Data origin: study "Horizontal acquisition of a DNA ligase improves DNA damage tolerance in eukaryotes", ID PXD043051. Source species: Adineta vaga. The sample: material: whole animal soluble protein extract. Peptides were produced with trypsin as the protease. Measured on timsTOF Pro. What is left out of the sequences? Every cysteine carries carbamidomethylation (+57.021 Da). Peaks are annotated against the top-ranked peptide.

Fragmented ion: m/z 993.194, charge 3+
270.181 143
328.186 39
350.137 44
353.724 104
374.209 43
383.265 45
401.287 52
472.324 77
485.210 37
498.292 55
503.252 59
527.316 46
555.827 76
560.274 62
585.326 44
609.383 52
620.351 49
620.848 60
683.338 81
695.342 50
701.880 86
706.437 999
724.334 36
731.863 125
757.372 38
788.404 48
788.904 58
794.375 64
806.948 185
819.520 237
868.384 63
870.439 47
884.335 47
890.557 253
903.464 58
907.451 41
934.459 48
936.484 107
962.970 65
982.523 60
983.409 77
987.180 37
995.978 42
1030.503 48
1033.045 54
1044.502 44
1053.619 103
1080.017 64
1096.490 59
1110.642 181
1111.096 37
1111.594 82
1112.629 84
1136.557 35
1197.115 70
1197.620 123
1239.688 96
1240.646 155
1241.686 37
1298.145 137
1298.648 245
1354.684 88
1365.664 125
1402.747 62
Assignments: y6 (706.437), y8 (890.557), y24^2+ M+1 (1298.648), y7 (819.520), y14^2+ (806.948), y10 (1110.642), y23^2+ (1240.646), b3 (270.181), y24^2+ (1298.145), b15^2+ (731.863), b14 (1365.664), y22^2+ M+1 (1197.620), y26^3+ (936.484), y6^2+ (353.724), y9 (1053.619), y11 (1239.688), y25^2+ (1354.684), y12^2+ (701.880), y20^2+ M+1 (1111.594), b14^2+ (683.338), y4 (472.324), y10^2+ (555.827), y22^2+ (1197.115), b19^2+ (962.970), b21^2+ (1080.017), internal PIYEG (560.274), y12 (1402.747), y11^2+ M+1 (620.848), y17^2+ (982.523), internal PIYE (503.252), b16^2+ M+1 (788.904), y25^3+ (903.464), b5 (498.292), y18^2+ (1033.045), y5 (609.383), y3 (401.287), y11^2+ (620.351), b18^2+ (934.459), b16^2+ (788.404), y9^2+ (527.316), b4 (383.265), internal YEG (350.137), b6 (585.326), b20^2+ (1044.502), internal PIY (374.209), internal VLD (328.186), b8 (757.372), y20^2+ (1111.096), p-H2O^3+ (987.180), b22^2+ (1136.557)
Likeliest peptide: GIVLDSGDGVTHDVPIYEGYALPHAILR
Probability: 99%
Elemental formula: C135H209N35O41; Calculated monoisotopic mass: 2976.5345 Da; Explained intensity: 88%; Bond coverage: 20 of 27; Observed mass: 2976.560 Da; Cleavage: one end was not made by the enzyme; Residues whose order the peaks leave open: G1-I2, G7-D8, G9-V10, H12-V14, I26-R28